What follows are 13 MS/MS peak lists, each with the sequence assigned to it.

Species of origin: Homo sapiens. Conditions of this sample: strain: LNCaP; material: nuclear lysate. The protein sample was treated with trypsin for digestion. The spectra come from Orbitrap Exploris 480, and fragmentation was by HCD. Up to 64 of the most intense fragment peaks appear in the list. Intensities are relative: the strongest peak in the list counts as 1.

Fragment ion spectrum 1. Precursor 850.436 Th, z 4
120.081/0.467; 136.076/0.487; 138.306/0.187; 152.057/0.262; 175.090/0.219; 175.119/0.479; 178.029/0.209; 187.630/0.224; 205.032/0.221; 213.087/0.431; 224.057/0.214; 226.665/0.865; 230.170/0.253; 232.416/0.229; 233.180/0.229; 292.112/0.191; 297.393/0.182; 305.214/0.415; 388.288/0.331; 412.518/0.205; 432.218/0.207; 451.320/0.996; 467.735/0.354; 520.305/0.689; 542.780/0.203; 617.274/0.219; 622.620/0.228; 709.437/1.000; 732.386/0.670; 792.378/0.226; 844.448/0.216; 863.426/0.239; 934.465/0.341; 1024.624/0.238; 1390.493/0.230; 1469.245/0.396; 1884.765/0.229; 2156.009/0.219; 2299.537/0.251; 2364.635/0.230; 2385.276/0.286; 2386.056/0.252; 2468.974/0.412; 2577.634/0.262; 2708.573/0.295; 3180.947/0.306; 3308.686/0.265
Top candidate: [+304.2071]-SQPDMAIMAVNSFVK[+304.2071]DCEDPNPLIR (0.90)
Molecular formula: C135[13C]14H242N34[15N]4O45S3
Monoisotopic mass: 3397.7329 Da
Precursor neutral mass: 3397.715 Da
Interpreted peaks: 175.119 = y1; 709.437 = y6; 520.305 = b2; 732.386 = b4; 863.426 = b5; 934.465 = b6; 120.081 = immonium F; 305.214 = cleaved tag

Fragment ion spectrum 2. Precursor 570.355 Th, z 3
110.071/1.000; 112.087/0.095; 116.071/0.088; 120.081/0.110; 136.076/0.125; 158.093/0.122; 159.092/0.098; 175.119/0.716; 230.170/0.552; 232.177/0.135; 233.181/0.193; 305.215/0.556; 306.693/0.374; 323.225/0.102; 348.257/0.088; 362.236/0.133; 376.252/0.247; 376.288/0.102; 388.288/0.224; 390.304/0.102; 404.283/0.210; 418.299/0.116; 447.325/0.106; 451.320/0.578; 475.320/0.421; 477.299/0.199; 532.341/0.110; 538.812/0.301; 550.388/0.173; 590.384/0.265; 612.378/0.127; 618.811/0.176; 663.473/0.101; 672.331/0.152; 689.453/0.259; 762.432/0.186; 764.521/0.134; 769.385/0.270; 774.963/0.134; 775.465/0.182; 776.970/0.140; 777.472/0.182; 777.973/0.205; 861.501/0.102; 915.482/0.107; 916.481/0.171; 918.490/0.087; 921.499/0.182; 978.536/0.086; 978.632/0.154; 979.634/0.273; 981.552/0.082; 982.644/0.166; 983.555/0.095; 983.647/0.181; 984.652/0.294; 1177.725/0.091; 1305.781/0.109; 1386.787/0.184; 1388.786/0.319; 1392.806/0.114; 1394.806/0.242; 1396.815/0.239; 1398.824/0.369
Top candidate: [+304.2071]-VQTEVLQK[+304.2071]R (0.90)
Molecular formula: C63[13C]14H135N17[15N]4O21
Monoisotopic mass: 1708.0492 Da
Precursor neutral mass: 1708.043 Da
Interpreted peaks: 175.119 = y1; 1177.725 = y7; 1305.781 = y8; 404.283 = b1; 532.341 = b2; 762.432 = b4; 861.501 = b5; 158.093 = y1-17; 376.288 = a1; 112.087 = immonium R-17; 305.215 = cleaved tag

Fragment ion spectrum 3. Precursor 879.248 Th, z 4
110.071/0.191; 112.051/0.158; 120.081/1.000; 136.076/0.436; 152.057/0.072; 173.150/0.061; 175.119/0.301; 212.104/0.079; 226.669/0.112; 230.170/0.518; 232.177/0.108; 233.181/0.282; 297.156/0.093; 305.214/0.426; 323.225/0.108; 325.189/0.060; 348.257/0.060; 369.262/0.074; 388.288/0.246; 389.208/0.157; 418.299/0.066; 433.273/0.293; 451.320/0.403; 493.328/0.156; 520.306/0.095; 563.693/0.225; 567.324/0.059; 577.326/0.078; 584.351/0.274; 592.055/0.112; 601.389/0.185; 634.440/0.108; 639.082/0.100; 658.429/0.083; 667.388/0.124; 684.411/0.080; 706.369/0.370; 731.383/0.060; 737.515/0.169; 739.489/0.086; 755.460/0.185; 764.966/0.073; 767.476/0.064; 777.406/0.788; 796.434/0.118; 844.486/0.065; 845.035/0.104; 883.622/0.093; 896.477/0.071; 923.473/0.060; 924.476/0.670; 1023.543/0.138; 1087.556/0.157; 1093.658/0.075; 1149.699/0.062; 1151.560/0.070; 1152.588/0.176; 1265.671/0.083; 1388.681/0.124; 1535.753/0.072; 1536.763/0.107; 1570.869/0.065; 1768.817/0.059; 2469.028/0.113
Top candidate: [+304.2071]-QSGEAFVELGSEDDVK[+304.2071]M[+15.9949]ALK[+304.2071]K[+304.2071] (0.99)
Molecular formula: C130[13C]28H261N29[15N]8O48S
Monoisotopic mass: 3512.9543 Da
Precursor neutral mass: 3512.963 Da
Interpreted peaks: 451.320 = y1; 883.622 = y2; 433.273 = b1; 520.306 = b2; 577.326 = b3; 706.369 = b4; 777.406 = b5; 924.476 = b6; 1023.543 = b7; 1152.588 = b8; 1265.671 = b9; 1768.817 = b14; 896.477 = a6; 120.081 = immonium F; 305.214 = cleaved tag

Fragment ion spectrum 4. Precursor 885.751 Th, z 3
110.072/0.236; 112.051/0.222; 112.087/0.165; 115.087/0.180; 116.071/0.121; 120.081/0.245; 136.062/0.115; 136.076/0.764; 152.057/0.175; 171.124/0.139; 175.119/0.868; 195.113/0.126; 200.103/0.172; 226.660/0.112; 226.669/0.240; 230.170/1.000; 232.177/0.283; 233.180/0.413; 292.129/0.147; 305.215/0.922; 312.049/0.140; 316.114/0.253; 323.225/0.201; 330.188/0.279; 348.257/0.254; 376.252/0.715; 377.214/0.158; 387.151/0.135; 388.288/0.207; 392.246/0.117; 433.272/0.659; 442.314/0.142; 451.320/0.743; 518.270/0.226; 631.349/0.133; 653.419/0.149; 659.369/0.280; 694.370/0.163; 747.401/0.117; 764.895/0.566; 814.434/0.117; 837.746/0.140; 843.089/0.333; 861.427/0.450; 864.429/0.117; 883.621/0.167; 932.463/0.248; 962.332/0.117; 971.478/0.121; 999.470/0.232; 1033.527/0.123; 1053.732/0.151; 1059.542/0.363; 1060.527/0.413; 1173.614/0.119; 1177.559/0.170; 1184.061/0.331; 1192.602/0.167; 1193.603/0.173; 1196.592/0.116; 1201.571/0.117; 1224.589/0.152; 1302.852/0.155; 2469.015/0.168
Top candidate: [+304.2071]-QSNSYDM[+15.9949]FM[+15.9949]RGEEILSGAQR (0.90)
Molecular formula: C104[13C]7H176N30[15N]2O39S2
Monoisotopic mass: 2654.2389 Da
Precursor neutral mass: 2654.231 Da
Interpreted peaks: 175.119 = y1; 518.270 = y5; 631.349 = y6; 1059.542 = y10; 433.272 = b1; 999.470 = b6; 971.478 = a6; 316.114 = internal GEE; 112.087 = immonium R-17; 120.081 = immonium F; 136.076 = immonium Y; 305.215 = cleaved tag

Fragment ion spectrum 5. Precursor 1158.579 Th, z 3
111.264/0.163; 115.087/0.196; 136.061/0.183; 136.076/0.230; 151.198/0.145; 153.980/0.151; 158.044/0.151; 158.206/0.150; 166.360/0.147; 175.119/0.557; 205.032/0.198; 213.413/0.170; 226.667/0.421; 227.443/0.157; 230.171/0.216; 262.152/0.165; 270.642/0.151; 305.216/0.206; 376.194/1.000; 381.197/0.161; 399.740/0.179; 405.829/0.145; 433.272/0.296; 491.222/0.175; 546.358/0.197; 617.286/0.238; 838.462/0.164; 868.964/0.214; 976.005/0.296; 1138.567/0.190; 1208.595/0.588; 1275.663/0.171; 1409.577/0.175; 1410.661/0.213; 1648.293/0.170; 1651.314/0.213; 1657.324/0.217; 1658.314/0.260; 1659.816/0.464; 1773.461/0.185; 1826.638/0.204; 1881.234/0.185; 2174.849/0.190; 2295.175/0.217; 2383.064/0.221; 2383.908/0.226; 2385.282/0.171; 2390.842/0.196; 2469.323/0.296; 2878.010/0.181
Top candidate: [+304.2071]-QLYEEEIRELQSQISDTSVVLSMDNSR (0.90)
Molecular formula: C140[13C]7H242N38[15N]2O54S
Monoisotopic mass: 3472.7316 Da
Precursor neutral mass: 3472.715 Da
Interpreted peaks: 175.119 = y1; 262.152 = y2; 376.194 = y3; 491.222 = y4; 1208.595 = y11; 1410.661 = y13; 433.272 = b1; 546.358 = b2; 838.462 = b4; 976.005 = b13^2+; 136.076 = immonium Y; 305.216 = cleaved tag

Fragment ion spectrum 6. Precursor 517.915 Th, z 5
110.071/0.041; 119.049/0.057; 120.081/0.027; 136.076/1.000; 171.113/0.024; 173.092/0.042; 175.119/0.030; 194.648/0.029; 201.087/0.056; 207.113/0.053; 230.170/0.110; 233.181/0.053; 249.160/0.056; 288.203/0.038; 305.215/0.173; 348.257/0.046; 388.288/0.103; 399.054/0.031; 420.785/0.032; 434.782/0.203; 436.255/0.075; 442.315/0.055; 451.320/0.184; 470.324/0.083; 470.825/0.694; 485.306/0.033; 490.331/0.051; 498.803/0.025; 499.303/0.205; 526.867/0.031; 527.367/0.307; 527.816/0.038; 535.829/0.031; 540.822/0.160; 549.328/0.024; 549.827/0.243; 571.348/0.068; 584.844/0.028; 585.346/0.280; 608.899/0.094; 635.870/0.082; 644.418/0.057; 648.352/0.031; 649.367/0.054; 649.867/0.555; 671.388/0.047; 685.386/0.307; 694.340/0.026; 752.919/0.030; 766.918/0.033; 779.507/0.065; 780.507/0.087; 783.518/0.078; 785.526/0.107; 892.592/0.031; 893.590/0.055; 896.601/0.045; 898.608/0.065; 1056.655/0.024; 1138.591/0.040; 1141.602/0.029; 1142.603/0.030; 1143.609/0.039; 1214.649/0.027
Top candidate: [+304.2071]-MK[+304.2071]ETAEAYLGK[+304.2071]K[+304.2071] (0.99)
Molecular formula: C92[13C]28H201N19[15N]8O31S
Monoisotopic mass: 2584.5405 Da
Precursor neutral mass: 2584.539 Da
Interpreted peaks: 451.320 = y1; 442.315 = y2^2+; 470.825 = y3^2+; 527.367 = y4^2+; 608.899 = y5^2+; 644.418 = y6^2+; 436.255 = b1; 434.782 = b2^2+; 499.303 = b3^2+; 549.827 = b4^2+; 585.346 = b5^2+; 649.867 = b6^2+; 685.386 = b7^2+; 766.918 = b8^2+; 540.822 = b4-18^2+; 171.113 = internal LG; 173.092 = internal TA; 201.087 = internal AE; 490.331 = internal GK[+304.2071]; 136.076 = immonium Y; 305.215 = cleaved tag

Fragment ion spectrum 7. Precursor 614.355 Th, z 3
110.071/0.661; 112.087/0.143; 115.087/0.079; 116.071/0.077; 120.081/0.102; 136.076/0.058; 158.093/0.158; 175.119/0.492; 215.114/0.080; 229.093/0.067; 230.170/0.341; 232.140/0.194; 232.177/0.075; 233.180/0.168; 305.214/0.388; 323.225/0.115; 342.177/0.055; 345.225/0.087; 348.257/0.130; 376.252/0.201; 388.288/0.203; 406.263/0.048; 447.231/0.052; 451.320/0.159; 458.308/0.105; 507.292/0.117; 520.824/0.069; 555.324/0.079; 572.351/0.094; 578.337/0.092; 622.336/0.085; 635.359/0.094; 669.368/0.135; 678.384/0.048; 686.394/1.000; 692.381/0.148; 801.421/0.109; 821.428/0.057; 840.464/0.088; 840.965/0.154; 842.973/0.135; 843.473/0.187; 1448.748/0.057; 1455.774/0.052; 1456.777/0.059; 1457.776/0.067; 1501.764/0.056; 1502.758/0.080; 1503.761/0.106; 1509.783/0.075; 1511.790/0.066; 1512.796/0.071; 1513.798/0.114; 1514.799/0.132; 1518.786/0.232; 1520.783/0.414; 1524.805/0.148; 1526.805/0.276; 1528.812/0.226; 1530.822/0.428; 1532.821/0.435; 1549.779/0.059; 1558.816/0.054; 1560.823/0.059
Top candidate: [+304.2071]-AMTK[+304.2071]DNNLLGR (0.99)
Molecular formula: C66[13C]14H139N19[15N]4O23S
Monoisotopic mass: 1840.0486 Da
Precursor neutral mass: 1840.043 Da
Interpreted peaks: 175.119 = y1; 232.140 = y2; 345.225 = y3; 458.308 = y4; 572.351 = y5; 686.394 = y6; 801.421 = y7; 376.252 = b1; 507.292 = b2; 520.824 = b4^2+; 578.337 = b5^2+; 635.359 = b6^2+; 692.381 = b7^2+; 158.093 = y1-17; 215.114 = y2-17; 555.324 = y5-17; 669.368 = y6-17; 348.257 = a1; 342.177 = internal NNL; 112.087 = immonium R-17; 305.214 = cleaved tag

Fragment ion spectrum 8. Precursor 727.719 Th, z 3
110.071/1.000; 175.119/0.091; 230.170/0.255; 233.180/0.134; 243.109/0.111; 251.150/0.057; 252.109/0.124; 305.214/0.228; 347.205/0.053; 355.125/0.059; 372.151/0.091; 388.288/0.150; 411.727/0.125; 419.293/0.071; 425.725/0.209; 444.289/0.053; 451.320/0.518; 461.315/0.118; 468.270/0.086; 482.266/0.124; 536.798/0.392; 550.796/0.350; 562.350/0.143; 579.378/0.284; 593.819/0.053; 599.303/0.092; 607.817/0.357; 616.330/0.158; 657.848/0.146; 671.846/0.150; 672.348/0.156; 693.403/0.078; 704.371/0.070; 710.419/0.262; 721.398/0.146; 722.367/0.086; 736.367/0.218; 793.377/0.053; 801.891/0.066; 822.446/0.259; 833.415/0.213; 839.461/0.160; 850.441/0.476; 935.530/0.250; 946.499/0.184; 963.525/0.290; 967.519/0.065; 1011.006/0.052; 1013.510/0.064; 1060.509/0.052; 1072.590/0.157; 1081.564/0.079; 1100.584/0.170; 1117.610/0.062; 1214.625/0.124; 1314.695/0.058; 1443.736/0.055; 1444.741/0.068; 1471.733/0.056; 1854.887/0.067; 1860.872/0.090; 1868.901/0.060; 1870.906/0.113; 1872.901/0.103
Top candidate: [+304.2071]-RMEELHNQEMQK[+304.2071] (0.99)
Molecular formula: C79[13C]14H155N23[15N]4O28S2
Monoisotopic mass: 2180.1327 Da
Precursor neutral mass: 2180.135 Da
Interpreted peaks: 451.320 = y1; 579.378 = y2; 710.419 = y3; 839.461 = y4; 967.519 = y5; 1081.564 = y6; 461.315 = b1; 721.398 = b3; 850.441 = b4; 425.725 = b4^2+; 963.525 = b5; 482.266 = b5^2+; 1100.584 = b6; 550.796 = b6^2+; 1214.625 = b7; 607.817 = b7^2+; 671.846 = b8^2+; 1471.733 = b9; 736.367 = b9^2+; 801.891 = b10^2+; 562.350 = y2-17; 657.848 = y8-17^2+; 722.367 = y9-17^2+; 704.371 = b3-17; 833.415 = b4-17; 946.499 = b5-17; 599.303 = b7-17^2+; 793.377 = b10-17^2+; 693.403 = a3; 822.446 = a4; 935.530 = a5; 1072.590 = a6; 1443.736 = a9; 243.109 = internal NQ; 251.150 = internal LH; 252.109 = internal HN; 372.151 = internal NQE; 110.071 = immonium H; 305.214 = cleaved tag; 672.348 = b8^2+ isotope; 1444.741 = a9 isotope

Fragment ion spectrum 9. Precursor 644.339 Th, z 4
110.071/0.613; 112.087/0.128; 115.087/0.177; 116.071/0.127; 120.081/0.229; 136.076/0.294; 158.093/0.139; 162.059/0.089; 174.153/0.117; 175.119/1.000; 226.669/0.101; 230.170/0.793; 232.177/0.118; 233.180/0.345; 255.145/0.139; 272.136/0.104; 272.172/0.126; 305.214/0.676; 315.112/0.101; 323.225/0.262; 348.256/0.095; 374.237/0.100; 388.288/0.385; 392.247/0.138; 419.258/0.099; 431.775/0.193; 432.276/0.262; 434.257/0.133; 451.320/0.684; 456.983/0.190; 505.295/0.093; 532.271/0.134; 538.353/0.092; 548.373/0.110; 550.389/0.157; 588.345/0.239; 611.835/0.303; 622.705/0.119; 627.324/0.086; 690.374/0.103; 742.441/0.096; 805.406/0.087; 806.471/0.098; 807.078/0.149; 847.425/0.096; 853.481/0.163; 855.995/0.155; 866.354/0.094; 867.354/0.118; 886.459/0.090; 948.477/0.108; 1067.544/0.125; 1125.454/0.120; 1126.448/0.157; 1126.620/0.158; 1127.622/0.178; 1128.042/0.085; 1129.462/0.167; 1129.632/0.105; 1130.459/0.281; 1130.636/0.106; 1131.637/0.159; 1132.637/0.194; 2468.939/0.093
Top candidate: [+304.2071]-TREGAEDK[+304.2071]MTSGDVLSNR (0.90)
Molecular formula: C93[13C]14H182N28[15N]4O38S
Monoisotopic mass: 2573.3365 Da
Precursor neutral mass: 2573.327 Da
Interpreted peaks: 175.119 = y1; 588.345 = y5; 847.425 = y8; 948.477 = y9; 532.271 = b7^2+; 158.093 = y1-17; 272.136 = y2-17; 805.406 = y12-17^2+; 112.087 = immonium R-17; 305.214 = cleaved tag

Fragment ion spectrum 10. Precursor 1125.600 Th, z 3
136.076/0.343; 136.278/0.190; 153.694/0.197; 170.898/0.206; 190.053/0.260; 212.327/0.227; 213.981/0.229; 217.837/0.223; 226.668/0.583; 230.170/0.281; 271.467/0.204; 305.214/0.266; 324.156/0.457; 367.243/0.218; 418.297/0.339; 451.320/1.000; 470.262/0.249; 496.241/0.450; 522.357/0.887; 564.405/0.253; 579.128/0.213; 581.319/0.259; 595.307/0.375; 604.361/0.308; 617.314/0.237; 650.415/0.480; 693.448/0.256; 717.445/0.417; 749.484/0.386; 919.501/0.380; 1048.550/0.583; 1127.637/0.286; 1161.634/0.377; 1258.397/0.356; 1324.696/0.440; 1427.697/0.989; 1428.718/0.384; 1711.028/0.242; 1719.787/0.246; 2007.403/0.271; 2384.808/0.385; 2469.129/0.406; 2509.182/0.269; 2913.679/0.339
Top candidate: [+304.2071]-EGILSDEIYCPPETAVLLGSYAVQAK[+304.2071] (0.90)
Molecular formula: C140[13C]14H246N30[15N]4O47S
Monoisotopic mass: 3373.7976 Da
Precursor neutral mass: 3373.778 Da
Interpreted peaks: 451.320 = y1; 522.357 = y2; 650.415 = y3; 749.484 = y4; 1127.637 = y8; 604.361 = b3; 717.445 = b4; 919.501 = b6; 1048.550 = b7; 1161.634 = b8; 1324.696 = b9; 1427.697 = b10; 324.156 = internal PPE; 496.241 = internal PPETA; 595.307 = internal PPETAV; 136.076 = immonium Y; 305.214 = cleaved tag

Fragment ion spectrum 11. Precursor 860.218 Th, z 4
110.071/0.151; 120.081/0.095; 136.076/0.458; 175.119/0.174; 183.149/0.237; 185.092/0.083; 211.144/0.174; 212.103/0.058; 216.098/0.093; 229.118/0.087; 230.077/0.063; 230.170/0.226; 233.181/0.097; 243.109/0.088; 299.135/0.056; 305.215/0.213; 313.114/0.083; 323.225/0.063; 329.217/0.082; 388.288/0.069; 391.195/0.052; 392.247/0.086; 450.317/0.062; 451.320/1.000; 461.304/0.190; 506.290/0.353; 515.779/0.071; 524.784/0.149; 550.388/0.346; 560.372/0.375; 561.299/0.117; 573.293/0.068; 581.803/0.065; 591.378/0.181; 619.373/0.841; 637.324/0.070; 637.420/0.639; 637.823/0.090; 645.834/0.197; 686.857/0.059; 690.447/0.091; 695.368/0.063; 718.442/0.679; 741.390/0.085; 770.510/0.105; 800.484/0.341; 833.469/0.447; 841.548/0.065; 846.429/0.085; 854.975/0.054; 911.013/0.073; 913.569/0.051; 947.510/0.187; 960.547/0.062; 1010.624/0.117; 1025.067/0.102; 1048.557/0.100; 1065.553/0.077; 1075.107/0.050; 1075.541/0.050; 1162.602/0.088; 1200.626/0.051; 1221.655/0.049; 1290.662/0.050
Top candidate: [+304.2071]-SNLVDNTNQVEVLQRDPNSPLYSVK[+304.2071] (0.99)
Molecular formula: C137[13C]14H247N37[15N]4O49
Monoisotopic mass: 3436.8447 Da
Precursor neutral mass: 3436.843 Da
Interpreted peaks: 451.320 = y1; 550.388 = y2; 637.420 = y3; 800.484 = y4; 913.569 = y5; 1010.624 = y6; 911.013 = y13^2+; 960.547 = y14^2+; 1025.067 = y15^2+; 392.247 = b1; 506.290 = b2; 619.373 = b3; 718.442 = b4; 833.469 = b5; 947.510 = b6; 1048.557 = b7; 1162.602 = b8; 1290.662 = b9; 1065.553 = b16^2+; 591.378 = a3; 690.447 = a4; 183.149 = internal PL-28; 185.092 = internal SP; 211.144 = internal PL; 212.103 = internal PN; 216.098 = internal NT; 229.118 = internal VE; 230.077 = internal DN; 243.109 = internal NQ; 299.135 = internal PNS; 136.076 = immonium Y; 305.215 = cleaved tag

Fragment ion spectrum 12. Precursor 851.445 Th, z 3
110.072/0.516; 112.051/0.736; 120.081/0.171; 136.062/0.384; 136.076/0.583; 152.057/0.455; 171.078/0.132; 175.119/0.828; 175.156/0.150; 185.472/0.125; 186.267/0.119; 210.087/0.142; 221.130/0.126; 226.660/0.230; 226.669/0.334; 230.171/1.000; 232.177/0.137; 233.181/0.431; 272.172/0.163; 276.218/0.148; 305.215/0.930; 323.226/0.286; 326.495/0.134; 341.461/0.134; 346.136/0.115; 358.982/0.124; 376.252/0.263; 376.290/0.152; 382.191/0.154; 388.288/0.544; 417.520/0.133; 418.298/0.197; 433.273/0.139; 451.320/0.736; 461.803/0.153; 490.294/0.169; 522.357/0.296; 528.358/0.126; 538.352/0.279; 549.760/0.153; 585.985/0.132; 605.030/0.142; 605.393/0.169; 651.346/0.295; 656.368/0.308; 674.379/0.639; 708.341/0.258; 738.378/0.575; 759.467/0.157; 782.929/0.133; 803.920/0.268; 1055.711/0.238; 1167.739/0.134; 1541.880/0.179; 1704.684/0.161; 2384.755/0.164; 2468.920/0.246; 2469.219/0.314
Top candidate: [+304.2071]-GQK[+304.2071]YFDSGDYNM[+15.9949]AK[+304.2071] (0.90)
Molecular formula: C95[13C]21H177N21[15N]6O34S
Monoisotopic mass: 2551.3199 Da
Precursor neutral mass: 2551.313 Da
Interpreted peaks: 451.320 = y1; 522.357 = y2; 490.294 = b2; 461.803 = b3^2+; 674.379 = b6^2+; 803.920 = b9^2+; 605.393 = y3-64; 120.081 = immonium F; 136.076 = immonium Y; 305.215 = cleaved tag

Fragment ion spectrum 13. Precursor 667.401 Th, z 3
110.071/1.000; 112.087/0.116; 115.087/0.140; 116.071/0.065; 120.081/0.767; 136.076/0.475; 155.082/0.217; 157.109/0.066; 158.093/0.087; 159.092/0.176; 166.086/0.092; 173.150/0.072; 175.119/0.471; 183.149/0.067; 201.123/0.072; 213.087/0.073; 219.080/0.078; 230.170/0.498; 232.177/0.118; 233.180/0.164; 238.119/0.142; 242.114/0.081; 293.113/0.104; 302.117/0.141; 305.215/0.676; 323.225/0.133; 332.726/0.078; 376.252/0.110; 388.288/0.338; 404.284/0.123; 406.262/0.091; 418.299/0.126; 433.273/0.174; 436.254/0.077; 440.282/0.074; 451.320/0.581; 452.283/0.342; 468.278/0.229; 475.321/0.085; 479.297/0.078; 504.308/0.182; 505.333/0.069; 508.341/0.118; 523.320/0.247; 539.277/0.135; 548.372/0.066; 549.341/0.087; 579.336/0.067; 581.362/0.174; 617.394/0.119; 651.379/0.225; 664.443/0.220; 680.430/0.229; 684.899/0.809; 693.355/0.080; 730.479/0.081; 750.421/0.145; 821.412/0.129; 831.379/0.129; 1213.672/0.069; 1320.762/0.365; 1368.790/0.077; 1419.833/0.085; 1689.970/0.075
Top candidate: [+304.2071]-YIVPMLTVDGK[+304.2071]R (0.90)
Molecular formula: C79[13C]14H156N18[15N]4O23S
Monoisotopic mass: 1999.1785 Da
Precursor neutral mass: 1999.181 Da
Interpreted peaks: 175.119 = y1; 664.443 = y3; 332.726 = y3^2+; 1320.762 = y9; 1419.833 = y10; 468.278 = b1; 581.362 = b2; 680.430 = b3; 157.109 = y1-18; 158.093 = y1-17; 440.282 = a1; 112.087 = immonium R-17; 136.076 = immonium Y; 305.215 = cleaved tag